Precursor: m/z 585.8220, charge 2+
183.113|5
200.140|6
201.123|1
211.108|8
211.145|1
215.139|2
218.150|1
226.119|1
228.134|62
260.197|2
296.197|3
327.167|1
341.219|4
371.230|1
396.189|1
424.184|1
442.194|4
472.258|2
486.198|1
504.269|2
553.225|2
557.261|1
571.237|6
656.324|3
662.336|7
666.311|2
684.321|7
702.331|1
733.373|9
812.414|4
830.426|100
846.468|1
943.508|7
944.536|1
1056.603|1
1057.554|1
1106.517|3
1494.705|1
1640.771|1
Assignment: LNIPAGTDEIK, 0.99
Elemental formula: C51H87N13O18 | Theoretical neutral mass: 1169.6292 Da | Bond coverage: 7 of 10 | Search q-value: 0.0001 | Protein: Suppressor protein SRP40 (SRP40, P32583) | Order taken from the database: G6-T7, D8-E9, I10-K11
Fragment annotation: 200.14 (a2); 211.11 (b2-NH3); 211.15 (int IP); 226.12 (int PAG); 228.13 (b2); 260.20 (y2); 327.17 (int PAGT); 341.22 (b3); 371.23 (y3-H2O); 442.19 (int PAGTD); 472.26 (y9++); 504.27 (y4); 571.24 (int PAGTDE); 662.34 (y6); 733.37 (y7); 812.41 (y8-H2O); 830.43 (y8); 943.51 (y9); 1057.55 (y10)

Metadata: Species of origin: Saccharomyces cerevisiae. Conditions of this sample: material: affinity pull-down eluate. Digestion: trypsin. The instrument used was Orbitrap Fusion Lumos. Peaks come from MaxQuant's processed lists, in which most multiply charged fragments are given as 1+.